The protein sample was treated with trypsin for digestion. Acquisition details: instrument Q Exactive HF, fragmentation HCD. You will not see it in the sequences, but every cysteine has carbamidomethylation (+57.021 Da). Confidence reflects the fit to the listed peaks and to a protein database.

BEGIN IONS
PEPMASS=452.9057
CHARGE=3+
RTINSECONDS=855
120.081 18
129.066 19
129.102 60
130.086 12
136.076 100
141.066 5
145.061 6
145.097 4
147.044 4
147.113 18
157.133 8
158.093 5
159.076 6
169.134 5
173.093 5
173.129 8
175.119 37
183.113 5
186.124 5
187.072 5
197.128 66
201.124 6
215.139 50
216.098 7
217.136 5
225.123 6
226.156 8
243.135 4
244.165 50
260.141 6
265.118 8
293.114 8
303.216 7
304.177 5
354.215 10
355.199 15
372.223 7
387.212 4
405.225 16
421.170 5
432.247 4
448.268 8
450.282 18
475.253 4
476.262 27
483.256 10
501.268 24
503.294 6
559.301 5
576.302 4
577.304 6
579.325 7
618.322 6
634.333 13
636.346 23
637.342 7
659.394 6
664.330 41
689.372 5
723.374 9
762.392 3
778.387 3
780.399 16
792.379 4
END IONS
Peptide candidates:
#1 RFTATGSGEFKR (confidence 0.99)
Calculated mass: 1355.6946 Da; Error: +0.5 ppm; Explained intensity: 27%; Bond coverage: 10 of 11; Order taken from the database: R1-F2
What each peak is: {"175.12": "y1", "303.22": "y2", "450.28": "y3", "579.33": "y4", "636.35": "y5", "723.37": "y6", "780.40": "y7", "304.18": "b2", "405.23": "b3", "476.26": "b4", "577.30": "b5", "634.33": "b6", "778.39": "b8", "158.09": "y1-NH3", "762.39": "y7-H2O", "387.21": "b3-H2O", "559.30": "b5-H2O", "448.27": "a4", "421.17": "internal SGEF", "120.08": "F immonium"}